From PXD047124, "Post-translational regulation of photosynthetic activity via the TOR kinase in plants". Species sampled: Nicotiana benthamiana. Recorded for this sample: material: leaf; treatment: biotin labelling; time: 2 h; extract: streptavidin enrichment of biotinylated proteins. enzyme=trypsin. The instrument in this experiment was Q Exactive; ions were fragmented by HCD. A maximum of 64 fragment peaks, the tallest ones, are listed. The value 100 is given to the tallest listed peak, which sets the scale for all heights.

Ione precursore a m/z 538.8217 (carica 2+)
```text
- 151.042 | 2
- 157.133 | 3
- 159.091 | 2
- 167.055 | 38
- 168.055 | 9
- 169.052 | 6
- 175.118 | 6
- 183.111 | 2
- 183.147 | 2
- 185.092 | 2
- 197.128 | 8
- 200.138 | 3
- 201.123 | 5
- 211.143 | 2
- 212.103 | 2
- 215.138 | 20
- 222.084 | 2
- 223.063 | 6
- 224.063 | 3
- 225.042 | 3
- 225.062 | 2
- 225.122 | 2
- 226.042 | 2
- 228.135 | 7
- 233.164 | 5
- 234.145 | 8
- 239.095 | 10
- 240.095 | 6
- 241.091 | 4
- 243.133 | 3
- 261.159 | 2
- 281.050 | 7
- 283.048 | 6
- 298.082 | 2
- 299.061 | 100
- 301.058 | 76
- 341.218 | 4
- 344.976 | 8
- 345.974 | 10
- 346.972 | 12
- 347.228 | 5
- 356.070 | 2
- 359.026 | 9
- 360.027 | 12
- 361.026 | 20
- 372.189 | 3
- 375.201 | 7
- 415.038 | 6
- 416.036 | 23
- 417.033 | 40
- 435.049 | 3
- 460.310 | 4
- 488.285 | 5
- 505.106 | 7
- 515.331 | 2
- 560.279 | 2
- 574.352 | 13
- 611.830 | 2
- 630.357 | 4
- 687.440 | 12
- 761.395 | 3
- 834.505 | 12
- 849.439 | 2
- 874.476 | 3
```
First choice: ELFLNIISK 0.45; EIFLNIISK 0.45
I/L variants: identical fragment masses.
Measured neutral mass: 1075.629 Da
Peak annotations, assuming the first: {"y2": 234.145, "y3": 347.228, "y4": 460.310, "y5": 574.352, "y6": 687.440, "y7": 834.505, "b2": 243.133, "b2-H2O": 225.122, "b3-H2O": 372.189, "a2": 215.138}
Probable co-eluting peptide: TTLMDVLAGR, charge 2, m/z 538.79; its peaks: y1 175.118, y5 515.331, y6 630.357, y7 761.395, y8 874.476